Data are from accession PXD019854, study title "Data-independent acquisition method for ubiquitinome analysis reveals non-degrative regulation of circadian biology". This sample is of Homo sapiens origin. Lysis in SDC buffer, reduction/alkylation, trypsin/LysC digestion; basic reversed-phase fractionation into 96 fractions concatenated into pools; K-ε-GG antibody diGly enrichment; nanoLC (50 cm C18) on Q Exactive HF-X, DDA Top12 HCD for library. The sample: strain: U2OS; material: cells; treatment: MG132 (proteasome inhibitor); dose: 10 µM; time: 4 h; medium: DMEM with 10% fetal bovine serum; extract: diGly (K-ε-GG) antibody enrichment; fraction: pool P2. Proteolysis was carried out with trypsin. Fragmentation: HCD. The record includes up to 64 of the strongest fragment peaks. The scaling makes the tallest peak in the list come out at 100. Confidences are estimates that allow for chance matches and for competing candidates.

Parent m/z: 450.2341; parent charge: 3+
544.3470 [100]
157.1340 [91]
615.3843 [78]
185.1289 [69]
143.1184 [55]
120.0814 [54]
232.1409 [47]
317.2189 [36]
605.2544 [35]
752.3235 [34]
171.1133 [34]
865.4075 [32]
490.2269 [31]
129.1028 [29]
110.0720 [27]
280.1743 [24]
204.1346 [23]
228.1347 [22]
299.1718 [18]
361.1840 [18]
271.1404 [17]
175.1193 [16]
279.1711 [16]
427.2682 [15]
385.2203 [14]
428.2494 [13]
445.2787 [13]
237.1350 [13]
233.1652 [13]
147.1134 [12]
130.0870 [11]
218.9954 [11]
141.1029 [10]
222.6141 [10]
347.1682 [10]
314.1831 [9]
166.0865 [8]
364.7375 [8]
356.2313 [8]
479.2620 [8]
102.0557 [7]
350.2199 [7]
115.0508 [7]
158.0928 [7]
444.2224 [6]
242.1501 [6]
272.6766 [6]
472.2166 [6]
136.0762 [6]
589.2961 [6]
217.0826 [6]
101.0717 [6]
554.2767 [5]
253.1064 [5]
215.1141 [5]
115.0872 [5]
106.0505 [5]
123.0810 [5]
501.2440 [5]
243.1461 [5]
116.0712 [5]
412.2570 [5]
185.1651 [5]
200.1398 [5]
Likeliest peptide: VAAK[GG]LFDEEGR (0.99)
Matched intensity: 34%; Backbone bonds with an ion: 9 of 10; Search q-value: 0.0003; Observed mass: 1347.680 Da; Stretches of unproven order: V1-A2
Annotated peaks: 102.0557 -> imm(E); 120.0814 -> imm(F); 143.1184 -> a2; 158.0928 -> y1-NH3; 171.1133 -> b2; 175.1193 -> y1; 215.1141 -> y2-NH3; 232.1409 -> y2; 242.1501 -> b3; 361.1840 -> y3; 385.2203 -> internal AAK[GG]; 427.2682 -> internal AK[GG]L; 472.2166 -> y4-H2O; 490.2269 -> y4; 554.2767 -> y8++; 605.2544 -> y5; 752.3235 -> y6; 865.4075 -> y7